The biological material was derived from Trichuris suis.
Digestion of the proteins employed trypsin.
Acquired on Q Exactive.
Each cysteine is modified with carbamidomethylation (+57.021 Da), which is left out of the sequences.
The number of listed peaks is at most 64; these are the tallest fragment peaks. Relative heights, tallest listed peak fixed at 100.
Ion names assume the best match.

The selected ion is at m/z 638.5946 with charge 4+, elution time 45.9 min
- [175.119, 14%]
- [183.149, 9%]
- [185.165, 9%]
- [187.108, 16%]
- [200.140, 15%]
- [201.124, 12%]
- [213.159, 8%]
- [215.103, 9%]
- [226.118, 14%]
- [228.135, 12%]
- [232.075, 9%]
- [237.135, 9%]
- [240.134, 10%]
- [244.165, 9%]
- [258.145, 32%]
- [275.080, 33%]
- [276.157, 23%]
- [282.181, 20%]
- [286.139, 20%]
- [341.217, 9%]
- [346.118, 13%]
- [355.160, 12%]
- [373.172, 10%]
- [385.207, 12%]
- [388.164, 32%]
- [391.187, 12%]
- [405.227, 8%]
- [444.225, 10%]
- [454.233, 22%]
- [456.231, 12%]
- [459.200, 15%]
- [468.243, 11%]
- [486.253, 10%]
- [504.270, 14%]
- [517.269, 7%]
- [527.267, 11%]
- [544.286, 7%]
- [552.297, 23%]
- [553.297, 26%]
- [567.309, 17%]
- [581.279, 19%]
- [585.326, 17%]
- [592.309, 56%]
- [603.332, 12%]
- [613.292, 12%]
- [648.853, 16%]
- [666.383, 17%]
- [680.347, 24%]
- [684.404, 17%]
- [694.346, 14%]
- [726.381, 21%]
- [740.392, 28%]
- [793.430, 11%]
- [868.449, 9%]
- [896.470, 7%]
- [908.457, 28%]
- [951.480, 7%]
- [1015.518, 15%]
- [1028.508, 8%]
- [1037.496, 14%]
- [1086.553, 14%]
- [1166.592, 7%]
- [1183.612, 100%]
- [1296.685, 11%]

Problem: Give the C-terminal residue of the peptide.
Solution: Lysine, written K.

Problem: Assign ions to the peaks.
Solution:
* 1183.612 = y10
* 592.309 = y10^2
* 275.080 = CN internal
* 258.145 = y2-H2O
* 388.164 = CNL internal
* 740.392 = y6
* 680.347 = PAFQHV internal
* 276.157 = y2
* 282.181 = b3-H2O
* 286.139 = VAD internal
* 581.279 = PAFQH internal
* 684.404 = b7
* 666.383 = b7-H2O
* 567.309 = b6-H2O
* 585.326 = b6
* 187.108 = SV internal
* 648.853 = y11^2
* 1015.518 = y8
* 200.140 = NL-CO internal
* 459.200 = LACN internal
* 504.270 = y4
* 1086.553 = y9
* 346.118 = ACN internal
* 603.332 = y5
* 228.135 = NL internal
* 391.187 = y3
* 385.207 = VADV internal
* 201.124 = b2
* 468.243 = b5-H2O
* 1296.685 = y11
* 373.172 = y3-H2O
* 486.253 = b5
* 444.225 = VLAC internal
* 237.135 = HV internal
* 185.165 = VL-CO internal
* 341.217 = NLL internal
* 215.103 = DV internal
* 868.449 = y7
* 232.075 = AC internal
* 213.159 = VL internal
* 1166.592 = y10-NH3

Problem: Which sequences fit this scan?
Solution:
1. LSVADVVLACNLLPAFQHVLDEK: confident

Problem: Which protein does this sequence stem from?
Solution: eEF-1B gamma (M513_09220, A0A085LY45), residues 148 to 170.

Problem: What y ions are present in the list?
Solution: y2, y3, y4, y5, y6, y7, y8, y9, y10 and y11.

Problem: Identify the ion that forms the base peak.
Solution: The peak at m/z 1183.612 is the ion y10, which here means the last 10 residues (PAFQHVLDEK), charge 1+.

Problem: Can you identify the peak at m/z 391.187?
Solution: Ion y3 is the peak at m/z 391.187: the last 3 residues (DEK), charge 1+.